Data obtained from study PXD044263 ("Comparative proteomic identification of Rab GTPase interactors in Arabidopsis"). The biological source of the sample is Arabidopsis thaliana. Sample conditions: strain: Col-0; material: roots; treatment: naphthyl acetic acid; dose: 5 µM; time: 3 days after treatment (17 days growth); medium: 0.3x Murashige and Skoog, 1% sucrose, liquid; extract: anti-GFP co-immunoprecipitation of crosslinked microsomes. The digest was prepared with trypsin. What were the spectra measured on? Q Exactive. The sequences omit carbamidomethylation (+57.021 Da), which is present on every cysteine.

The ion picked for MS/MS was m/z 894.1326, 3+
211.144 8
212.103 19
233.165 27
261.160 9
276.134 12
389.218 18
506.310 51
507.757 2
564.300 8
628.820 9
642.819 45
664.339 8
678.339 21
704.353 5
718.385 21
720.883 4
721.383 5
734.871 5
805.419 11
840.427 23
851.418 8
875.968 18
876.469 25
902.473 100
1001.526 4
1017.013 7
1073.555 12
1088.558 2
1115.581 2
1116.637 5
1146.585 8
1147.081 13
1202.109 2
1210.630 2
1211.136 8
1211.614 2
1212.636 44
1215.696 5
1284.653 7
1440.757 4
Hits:
1) IFQFLNQIIEALPNVPSPDLAFR plus a calcium ion in place of two protons (+37.947 Da), site not determined	0.40
Fragment matches:
211.144 → int. LP
212.103 → int. PN
233.165 → a2
261.160 → b2
276.134 → int. FQ
389.218 → b3
506.310 → y4
718.385 → y6
805.419 → y7
902.473 → y8
1001.526 → y9
1115.581 → y10
1146.585 → y20^2
1147.081 → y20^2 M+1
1202.109 → y21-NH3^2
1210.630 → y21^2
1212.636 → y11